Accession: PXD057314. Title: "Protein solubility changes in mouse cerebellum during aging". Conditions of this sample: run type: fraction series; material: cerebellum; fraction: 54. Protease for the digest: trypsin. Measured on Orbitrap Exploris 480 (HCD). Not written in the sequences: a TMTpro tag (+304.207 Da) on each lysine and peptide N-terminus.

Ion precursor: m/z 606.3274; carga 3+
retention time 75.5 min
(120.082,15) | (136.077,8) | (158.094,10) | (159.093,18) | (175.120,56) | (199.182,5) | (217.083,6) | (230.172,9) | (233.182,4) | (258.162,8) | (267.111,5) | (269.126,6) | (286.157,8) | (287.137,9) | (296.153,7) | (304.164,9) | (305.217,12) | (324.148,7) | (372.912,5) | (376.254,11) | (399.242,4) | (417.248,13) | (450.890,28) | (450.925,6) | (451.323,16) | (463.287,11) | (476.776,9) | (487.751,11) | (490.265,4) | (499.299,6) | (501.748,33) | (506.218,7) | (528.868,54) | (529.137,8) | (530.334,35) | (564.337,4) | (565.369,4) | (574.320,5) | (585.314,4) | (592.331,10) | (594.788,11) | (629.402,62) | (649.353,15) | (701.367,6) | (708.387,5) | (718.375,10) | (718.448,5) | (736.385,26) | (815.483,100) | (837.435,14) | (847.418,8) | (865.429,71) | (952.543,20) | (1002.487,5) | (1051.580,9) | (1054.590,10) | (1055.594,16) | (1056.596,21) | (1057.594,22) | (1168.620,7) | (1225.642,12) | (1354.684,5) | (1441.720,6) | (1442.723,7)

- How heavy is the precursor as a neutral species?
  In daltons, 1815.960, from (m/z − 1.00728) × 3.

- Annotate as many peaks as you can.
  y1 = 175.120 | y2 = 304.164 | y3 = 417.248 | y4 = 530.334 | y5 = 629.402 | y6 = 815.483 | y7 = 952.543 | y7^2 = 476.776 | y9 = 1168.620 | y10 = 1225.642 | y11 = 1354.684 | y12 = 1441.720 | b1 = 376.254 | b2 = 463.287 | b3 = 592.331 | b4 = 649.353 | b5 = 736.385 | b6 = 865.429 | b7 = 1002.487 | b7^2 = 501.748 | b8^2 = 594.788 | y1-NH3 = 158.094 | y2-NH3 = 287.137 | y3-H2O = 399.242 | b3-H2O = 574.320 | b5-H2O = 718.375 | b6-H2O = 847.418 | a3 = 564.337 | a5 = 708.387 | a6 = 837.435 | internal-SE = 217.083 | internal-WV-CO = 258.162 | internal-EH = 267.111 | internal-WV = 286.157 | internal-HW-CO = 296.153 | internal-HW = 324.148 | imm(W) = 159.093 | whole tag = 305.217 | y12+i = 1442.723

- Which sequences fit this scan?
  ASEGSEHWVLIER
P(correct): 99%

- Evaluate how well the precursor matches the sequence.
  The calculated m/z is 606.3219, so the error is +9.0 ppm.

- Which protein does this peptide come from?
  Erythrocyte membrane protein band 4.1 like 1 (Epb41l1, E9PV14), residues 553 to 565.

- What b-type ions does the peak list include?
  b1, b2, b3, b4, b5, b6, b7 and b8.

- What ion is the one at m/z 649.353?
  m/z 649.353 represents b4, namely the first 4 residues (ASEG), charge 1+.